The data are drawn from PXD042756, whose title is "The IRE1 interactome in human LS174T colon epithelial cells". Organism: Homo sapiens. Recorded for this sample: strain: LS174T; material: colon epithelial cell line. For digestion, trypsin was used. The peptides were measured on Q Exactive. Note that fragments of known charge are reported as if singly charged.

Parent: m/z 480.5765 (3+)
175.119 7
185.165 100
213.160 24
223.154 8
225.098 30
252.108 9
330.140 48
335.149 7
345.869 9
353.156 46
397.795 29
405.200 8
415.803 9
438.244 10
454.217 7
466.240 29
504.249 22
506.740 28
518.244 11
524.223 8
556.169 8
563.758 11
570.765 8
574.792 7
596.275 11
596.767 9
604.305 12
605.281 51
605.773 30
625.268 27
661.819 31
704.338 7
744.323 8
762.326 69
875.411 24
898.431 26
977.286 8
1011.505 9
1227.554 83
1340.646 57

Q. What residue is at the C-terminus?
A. S = serine.

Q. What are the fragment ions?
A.
330.140  y3 +HSS
524.223  y5 +GH
625.268  y6 +T
762.326  y7 +H
875.411  y8 +I
506.740  y9++ +H
563.758  y10++ +N
1227.554  y11 +T
1340.646  y12 +L
213.160  b2 +VL
225.098  y4-H2O++
744.323  y7-H2O
605.281  y11-H2O++
605.773  y11-NH3++
661.819  y12-H2O++
185.165  a2
252.108  int NH
353.156  int TNH
466.240  int LTNH

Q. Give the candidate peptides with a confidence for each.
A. VLTNHIHTGHHSS
ID confidence: high

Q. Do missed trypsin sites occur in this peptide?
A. No missed sites.

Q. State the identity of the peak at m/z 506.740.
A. m/z 506.740 is due to y9++, that is, the last 9 residues (HIHTGHHSS), charge 2+.